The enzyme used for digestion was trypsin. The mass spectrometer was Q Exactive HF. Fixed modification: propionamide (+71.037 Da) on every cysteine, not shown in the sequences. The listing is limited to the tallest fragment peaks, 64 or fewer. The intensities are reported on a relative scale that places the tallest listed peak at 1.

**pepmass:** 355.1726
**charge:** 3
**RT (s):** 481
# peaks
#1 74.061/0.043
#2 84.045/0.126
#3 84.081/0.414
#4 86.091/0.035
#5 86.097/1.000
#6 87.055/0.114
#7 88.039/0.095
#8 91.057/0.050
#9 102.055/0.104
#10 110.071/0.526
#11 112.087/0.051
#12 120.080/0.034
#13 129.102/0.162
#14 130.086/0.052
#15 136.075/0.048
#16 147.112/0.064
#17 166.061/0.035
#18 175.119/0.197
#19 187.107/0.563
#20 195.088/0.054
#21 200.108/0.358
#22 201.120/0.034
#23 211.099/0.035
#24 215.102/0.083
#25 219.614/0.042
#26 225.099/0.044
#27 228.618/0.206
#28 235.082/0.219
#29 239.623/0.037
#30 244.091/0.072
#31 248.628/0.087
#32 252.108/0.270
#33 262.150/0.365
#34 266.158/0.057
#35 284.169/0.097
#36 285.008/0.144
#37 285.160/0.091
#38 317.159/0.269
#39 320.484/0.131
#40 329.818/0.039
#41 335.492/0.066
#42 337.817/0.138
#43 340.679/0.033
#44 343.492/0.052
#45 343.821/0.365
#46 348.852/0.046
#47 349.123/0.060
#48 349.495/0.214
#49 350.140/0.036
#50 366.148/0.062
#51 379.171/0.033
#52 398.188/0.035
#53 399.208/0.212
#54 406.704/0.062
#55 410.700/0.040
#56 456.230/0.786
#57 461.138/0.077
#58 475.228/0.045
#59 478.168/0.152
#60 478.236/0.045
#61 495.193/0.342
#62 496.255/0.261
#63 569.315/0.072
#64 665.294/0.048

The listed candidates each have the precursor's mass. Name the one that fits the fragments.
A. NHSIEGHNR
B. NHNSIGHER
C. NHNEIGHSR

C, peptide NHNEIGHSR. How many b and y ions match? 4 for A, 5 for B and 14 for C.

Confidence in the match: very high, 99%
Matched peaks: 175.119 (y1), 262.150 (y2), 399.208 (y3), 200.108 (y3^2+), 456.230 (y4), 228.618 (y4^2+), 569.315 (y5), 285.160 (y5^2+), 406.704 (y7^2+), 475.228 (y8^2+), 317.159 (y8^3+), 252.108 (b2), 366.148 (b3), 495.193 (b4), 665.294 (b6), 219.614 (y4-H2O^2+), 340.679 (y6-H2O^2+), 398.188 (y7-NH3^2+), 235.082 (b2-NH3), 349.123 (b3-NH3), 478.168 (b4-NH3), 87.055 (a1), 349.495 (precursor-NH3^3+), 195.088 (internal GH), 225.099 (internal HS), 244.091 (internal NE), 84.045 (Imm-E-H2O), 86.097 (Imm-L/I), 102.055 (Imm-E), 110.071 (Imm-H), 112.087 (Imm-R-NH3)